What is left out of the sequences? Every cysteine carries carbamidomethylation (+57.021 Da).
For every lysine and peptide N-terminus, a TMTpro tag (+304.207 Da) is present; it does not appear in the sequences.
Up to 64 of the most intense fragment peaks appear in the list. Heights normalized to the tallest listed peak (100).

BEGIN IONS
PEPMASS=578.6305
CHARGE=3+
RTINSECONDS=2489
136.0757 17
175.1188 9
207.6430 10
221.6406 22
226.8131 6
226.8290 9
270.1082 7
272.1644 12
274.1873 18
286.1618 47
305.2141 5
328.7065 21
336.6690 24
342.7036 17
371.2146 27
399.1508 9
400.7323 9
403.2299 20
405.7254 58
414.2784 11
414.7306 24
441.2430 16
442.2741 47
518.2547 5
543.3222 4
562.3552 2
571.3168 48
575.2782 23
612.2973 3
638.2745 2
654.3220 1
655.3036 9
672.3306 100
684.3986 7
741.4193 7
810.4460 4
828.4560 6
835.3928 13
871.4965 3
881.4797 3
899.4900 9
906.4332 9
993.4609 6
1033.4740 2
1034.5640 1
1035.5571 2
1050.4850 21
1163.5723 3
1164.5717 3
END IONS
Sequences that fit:
#1 HEIGSAYPGDEVR (near certain)
Cleavages seen: 12 of 12 | Neutral mass: 1732.870 Da | Order not fixed by the main ion series: none
Marked peaks:
m/z 672.3306: y6
m/z 405.7254: b5-H2O 2+
m/z 571.3168: b2
m/z 286.1618: b2 2+
m/z 442.2741: b1
m/z 371.2146: b4 2+
m/z 414.7306: b5 2+
m/z 336.6690: y6 2+
m/z 575.2782: y5
m/z 221.6406: b1 2+
m/z 1050.4850: y10
m/z 403.2299: y3
m/z 274.1873: y2
m/z 136.0757: Imm-Y
m/z 342.7036: b3 2+
m/z 441.2430: b6-H2O 2+
m/z 835.3928: y7
m/z 414.2784: a1
m/z 399.1508: int PGDE
m/z 175.1188: y1
m/z 899.4900: b6
m/z 655.3036: y6-NH3
m/z 906.4332: y8
m/z 270.1082: int PGD
m/z 684.3986: b3
m/z 741.4193: b4
m/z 993.4609: y9
m/z 828.4560: b5
m/z 305.2141: intact tag
m/z 518.2547: y4
m/z 810.4460: b5-H2O
m/z 543.3222: a2
m/z 1164.5717: y11 isotope
m/z 871.4965: a6
m/z 881.4797: b6-H2O
m/z 1163.5723: y11
m/z 654.3220: y6-H2O

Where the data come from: The proteins had been digested by trypsin. The instrument in this experiment was Orbitrap Fusion Lumos.